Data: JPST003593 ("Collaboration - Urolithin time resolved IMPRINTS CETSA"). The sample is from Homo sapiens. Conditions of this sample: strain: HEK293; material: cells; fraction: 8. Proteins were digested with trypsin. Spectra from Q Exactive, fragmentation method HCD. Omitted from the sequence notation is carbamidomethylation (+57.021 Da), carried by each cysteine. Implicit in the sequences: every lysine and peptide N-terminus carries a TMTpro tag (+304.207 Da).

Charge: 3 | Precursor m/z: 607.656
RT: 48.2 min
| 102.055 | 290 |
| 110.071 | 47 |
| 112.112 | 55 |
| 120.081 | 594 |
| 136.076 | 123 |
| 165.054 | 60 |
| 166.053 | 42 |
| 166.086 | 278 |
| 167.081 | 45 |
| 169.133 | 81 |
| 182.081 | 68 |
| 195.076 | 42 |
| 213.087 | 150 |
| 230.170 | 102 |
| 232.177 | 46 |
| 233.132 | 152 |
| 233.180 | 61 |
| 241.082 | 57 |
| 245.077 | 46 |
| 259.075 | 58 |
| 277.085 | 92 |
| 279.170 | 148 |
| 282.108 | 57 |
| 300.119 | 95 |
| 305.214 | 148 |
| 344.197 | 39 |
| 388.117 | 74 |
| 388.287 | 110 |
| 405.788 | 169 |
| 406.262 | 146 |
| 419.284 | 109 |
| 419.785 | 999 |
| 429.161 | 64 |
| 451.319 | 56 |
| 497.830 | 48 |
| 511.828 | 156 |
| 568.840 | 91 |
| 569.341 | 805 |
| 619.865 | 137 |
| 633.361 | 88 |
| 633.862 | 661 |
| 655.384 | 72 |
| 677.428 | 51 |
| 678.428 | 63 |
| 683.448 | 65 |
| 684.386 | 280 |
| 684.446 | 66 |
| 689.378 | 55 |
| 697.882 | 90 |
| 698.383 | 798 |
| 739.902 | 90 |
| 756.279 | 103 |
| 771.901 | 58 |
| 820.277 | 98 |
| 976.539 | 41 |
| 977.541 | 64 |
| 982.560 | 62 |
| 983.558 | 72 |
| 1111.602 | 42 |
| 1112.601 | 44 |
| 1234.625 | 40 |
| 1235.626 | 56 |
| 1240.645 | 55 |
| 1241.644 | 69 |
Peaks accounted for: 166.086 -> y1 +F, 279.170 -> y2 +L, 406.262 -> b1 +T, 419.785 -> b2 2+ +K, 511.828 -> b4 2+ +PS, 569.341 -> b5 2+ +D, 633.862 -> b6 2+ +E, 698.383 -> b7 2+ +E, 771.901 -> b8 2+ +M[Oxidation], 689.378 -> b7-H2O 2+, 245.077 -> int DE, 259.075 -> int EM[Oxidation]-H2O, 277.085 -> int EM[Oxidation], 282.108 -> int PSD-H2O, 300.119 -> int PSD, 429.161 -> int PSDE, 102.055 -> imm(E), 120.081 -> imm(F), 305.214 -> cleaved tag
Shortlist:
  TKPSDEEM[Oxidation]LF | 0.99
Monoisotopic mass: 1819.9523 Da
Share of listed intensity explained: 61%
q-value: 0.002
Neutral mass: 1819.946 Da
Order not shown by the fragments: P3-S4